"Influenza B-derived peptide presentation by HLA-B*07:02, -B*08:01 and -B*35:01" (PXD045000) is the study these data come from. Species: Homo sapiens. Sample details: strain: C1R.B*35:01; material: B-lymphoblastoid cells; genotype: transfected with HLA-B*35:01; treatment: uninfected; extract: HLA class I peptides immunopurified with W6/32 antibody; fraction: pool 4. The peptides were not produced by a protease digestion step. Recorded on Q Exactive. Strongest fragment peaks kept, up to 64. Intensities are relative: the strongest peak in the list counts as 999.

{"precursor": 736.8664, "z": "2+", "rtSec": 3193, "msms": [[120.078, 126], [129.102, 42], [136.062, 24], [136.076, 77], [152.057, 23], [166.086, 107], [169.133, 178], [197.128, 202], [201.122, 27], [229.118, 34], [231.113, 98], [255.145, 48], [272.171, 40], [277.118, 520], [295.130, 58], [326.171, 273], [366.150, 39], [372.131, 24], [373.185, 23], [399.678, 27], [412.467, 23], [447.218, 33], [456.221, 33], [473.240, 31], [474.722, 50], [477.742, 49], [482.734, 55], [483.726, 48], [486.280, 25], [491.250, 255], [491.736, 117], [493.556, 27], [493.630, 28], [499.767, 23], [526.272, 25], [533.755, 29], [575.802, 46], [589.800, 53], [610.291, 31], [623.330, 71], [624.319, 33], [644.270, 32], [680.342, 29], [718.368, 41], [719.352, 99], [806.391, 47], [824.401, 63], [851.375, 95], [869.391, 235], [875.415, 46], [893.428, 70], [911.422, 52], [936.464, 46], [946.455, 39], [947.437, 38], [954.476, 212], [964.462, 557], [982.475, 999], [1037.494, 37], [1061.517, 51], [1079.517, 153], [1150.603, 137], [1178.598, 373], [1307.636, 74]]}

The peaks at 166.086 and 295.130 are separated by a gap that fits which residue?
Gap: 129.044 | Match: glutamate (E) | Residue mass: 129.043

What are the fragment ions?
166.086 [y1]; 169.133 [int. PV-CO]; 197.128 [int. PV]; 201.122 [int. VE-CO]; 229.118 [int. VE]; 277.118 [y2-H2O]; 295.130 [y2]; 326.171 [int. PVE]; 373.185 [int. PFQ]; 447.218 [b9-H2O++]; 456.221 [b9++]; 473.240 [y4-H2O]; 482.734 [b10-H2O++]; 486.280 [b4]; 491.250 [y4]; 491.736 [b10++]; 589.800 [b12++]; 623.330 [b5]; 680.342 [b6]; 719.352 [b7-H2O]; 806.391 [b8-H2O]; 824.401 [b8]; 893.428 [b9-H2O]; 911.422 [b9]; 954.476 [a10]; 964.462 [b10-H2O]; 982.475 [b10]; 1061.517 [b11-H2O]; 1079.517 [b11]; 1150.603 [a12]; 1178.598 [b12]; 1307.636 [b13]

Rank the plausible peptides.
LPFQHGGSSAPVEF (prob. 99%)

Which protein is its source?
Rap guanine nucleotide exchange factor 1 (RAPGEF1, Q13905), residues 511 to 524.

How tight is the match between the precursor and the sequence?
The expected m/z is 736.8621, making the error +5.9 ppm.